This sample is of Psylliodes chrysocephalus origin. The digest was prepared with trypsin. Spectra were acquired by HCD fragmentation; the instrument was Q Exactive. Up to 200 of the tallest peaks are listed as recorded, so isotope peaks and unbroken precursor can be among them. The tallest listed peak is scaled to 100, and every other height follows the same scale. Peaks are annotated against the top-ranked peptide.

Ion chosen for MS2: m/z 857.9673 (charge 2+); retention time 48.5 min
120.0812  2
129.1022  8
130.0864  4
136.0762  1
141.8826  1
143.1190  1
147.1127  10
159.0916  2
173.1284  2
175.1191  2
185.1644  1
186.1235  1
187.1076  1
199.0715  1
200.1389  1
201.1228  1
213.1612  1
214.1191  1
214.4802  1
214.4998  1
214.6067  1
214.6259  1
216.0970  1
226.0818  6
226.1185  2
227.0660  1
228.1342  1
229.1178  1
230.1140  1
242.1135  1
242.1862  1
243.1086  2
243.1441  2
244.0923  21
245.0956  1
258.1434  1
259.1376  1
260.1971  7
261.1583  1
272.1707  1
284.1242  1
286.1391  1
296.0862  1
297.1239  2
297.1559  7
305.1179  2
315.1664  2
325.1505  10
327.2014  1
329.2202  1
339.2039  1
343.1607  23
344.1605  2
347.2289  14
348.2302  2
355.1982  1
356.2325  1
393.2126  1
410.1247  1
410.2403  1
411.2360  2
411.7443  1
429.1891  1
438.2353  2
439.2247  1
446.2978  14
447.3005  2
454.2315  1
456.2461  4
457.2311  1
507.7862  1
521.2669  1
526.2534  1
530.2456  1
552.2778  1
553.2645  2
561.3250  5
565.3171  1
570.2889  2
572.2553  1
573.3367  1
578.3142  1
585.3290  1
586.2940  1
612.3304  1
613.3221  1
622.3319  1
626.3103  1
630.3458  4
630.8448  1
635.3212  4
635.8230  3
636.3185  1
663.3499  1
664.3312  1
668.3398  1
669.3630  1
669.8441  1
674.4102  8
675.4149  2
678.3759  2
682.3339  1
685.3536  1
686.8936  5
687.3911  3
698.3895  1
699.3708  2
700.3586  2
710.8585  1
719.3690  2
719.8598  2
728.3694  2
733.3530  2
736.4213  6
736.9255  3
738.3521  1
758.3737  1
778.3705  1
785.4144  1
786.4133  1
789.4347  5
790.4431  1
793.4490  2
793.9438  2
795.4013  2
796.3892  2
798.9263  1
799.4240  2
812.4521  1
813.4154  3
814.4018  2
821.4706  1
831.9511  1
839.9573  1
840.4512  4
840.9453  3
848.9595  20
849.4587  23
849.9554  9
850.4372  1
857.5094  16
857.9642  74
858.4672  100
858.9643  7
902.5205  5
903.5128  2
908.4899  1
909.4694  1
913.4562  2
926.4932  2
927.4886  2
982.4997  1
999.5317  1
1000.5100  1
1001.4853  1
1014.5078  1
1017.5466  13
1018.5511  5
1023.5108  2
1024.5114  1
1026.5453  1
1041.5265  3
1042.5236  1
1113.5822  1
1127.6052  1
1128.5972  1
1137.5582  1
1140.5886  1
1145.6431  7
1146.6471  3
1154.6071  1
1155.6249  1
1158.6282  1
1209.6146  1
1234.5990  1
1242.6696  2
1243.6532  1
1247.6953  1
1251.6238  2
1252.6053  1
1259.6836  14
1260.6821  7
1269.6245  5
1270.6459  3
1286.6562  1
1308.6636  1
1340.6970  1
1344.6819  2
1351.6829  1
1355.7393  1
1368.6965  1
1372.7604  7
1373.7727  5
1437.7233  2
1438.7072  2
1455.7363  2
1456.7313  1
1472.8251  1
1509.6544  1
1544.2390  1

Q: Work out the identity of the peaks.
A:
| m/z | ion |
|---|---|
| 147.1127 | y1 |
| 260.1971 | y2 |
| 347.2289 | y3 |
| 446.2978 | y4 |
| 561.3250 | y5 |
| 674.4102 | y6 |
| 789.4347 | y7 |
| 902.5205 | y8 |
| 1017.5466 | y9 |
| 1145.6431 | y10 |
| 1259.6836 | y11 |
| 630.3458 | y11++ |
| 1372.7604 | y12 |
| 686.8936 | y12++ |
| 736.4213 | y13++ |
| 793.4490 | y14++ |
| 244.0923 | b2 |
| 343.1607 | b3 |
| 456.2461 | b4 |
| 570.2889 | b5 |
| 698.3895 | b6 |
| 813.4154 | b7 |
| 926.4932 | b8 |
| 1041.5265 | b9 |
| 521.2669 | b9++ |
| 1154.6071 | b10 |
| 1269.6245 | b11 |
| 635.3212 | b11++ |
| 1368.6965 | b12 |
| 1455.7363 | b13 |
| 728.3694 | b13++ |
| 129.1022 | y1-H2O |
| 130.0864 | y1-NH3 |
| 242.1862 | y2-H2O |
| 329.2202 | y3-H2O |
| 999.5317 | y9-H2O |
| 1242.6696 | y11-NH3 |
| 1355.7393 | y12-NH3 |
| 678.3759 | y12-NH3++ |
| 226.0818 | b2-H2O |
| 227.0660 | b2-NH3 |
| 325.1505 | b3-H2O |
| 438.2353 | b4-H2O |
| 552.2778 | b5-H2O |
| 553.2645 | b5-NH3 |
| 795.4013 | b7-H2O |
| 796.3892 | b7-NH3 |
| 908.4899 | b8-H2O |
| 909.4694 | b8-NH3 |
| 1023.5108 | b9-H2O |
| 1251.6238 | b11-H2O |
| 1252.6053 | b11-NH3 |
| 626.3103 | b11-H2O++ |
| 1351.6829 | b12-NH3 |
| 1437.7233 | b13-H2O |
| 1438.7072 | b13-NH3 |
| 719.3690 | b13-H2O++ |
| 719.8598 | b13-NH3++ |
| 216.0970 | a2 |
| 315.1664 | a3 |
| 785.4144 | a7 |
| 848.9595 | precursor-H2O++ |
| 857.9642 | precursor++ |
| 173.1284 | internal SI-CO |
| 185.1644 | internal VL-CO |
| 186.1235 | internal NV-CO |
| 187.1076 | internal VS |
| 200.1389 | internal LN-CO |
| 201.1228 | internal SI |
| 213.1612 | internal VL |
| 214.1191 | internal NV |
| 228.1342 | internal LN |
| 229.1178 | internal DL |
| 243.1441 | internal NK |
| 327.2014 | internal NVL |
| 356.2325 | internal LNK |
| 457.2311 | internal DLDL |
| 245.0956 | b2 iso1 |
| 344.1605 | b3 iso1 |
| 348.2302 | y3 iso1 |
| 447.3005 | y4 iso1 |
| 630.8448 | y11++ iso1 |
| 635.8230 | b11++ iso1 |
| 675.4149 | y6 iso1 |
| 687.3911 | y12++ iso1 |
| 736.9255 | y13++ iso1 |
| 786.4133 | a7 iso1 |
| 790.4431 | y7 iso1 |
| 793.9438 | y14++ iso1 |
| 849.4587 | precursor-H2O++ iso1 |
| 849.9554 | precursor-H2O++ iso2 |
| 858.4672 | precursor++ iso1 |
| 858.9643 | precursor++ iso2 |
| 1018.5511 | y9 iso1 |
| 1024.5114 | b9-H2O iso1 |
| 1042.5236 | b9 iso1 |
| 1146.6471 | y10 iso1 |
| 1260.6821 | y11 iso1 |
| 1373.7727 | y12 iso1 |
| 1456.7313 | b13 iso1 |

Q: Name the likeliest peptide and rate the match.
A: {"ENVLNKDLDLDVSIK": "confident, 99%"}

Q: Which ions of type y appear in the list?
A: y1, y2, y3, y4, y5, y6, y7, y8, y9, y10, y11, y12, y13 and y14.

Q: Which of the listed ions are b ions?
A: b2, b3, b4, b5, b6, b7, b8, b9, b10, b11, b12 and b13.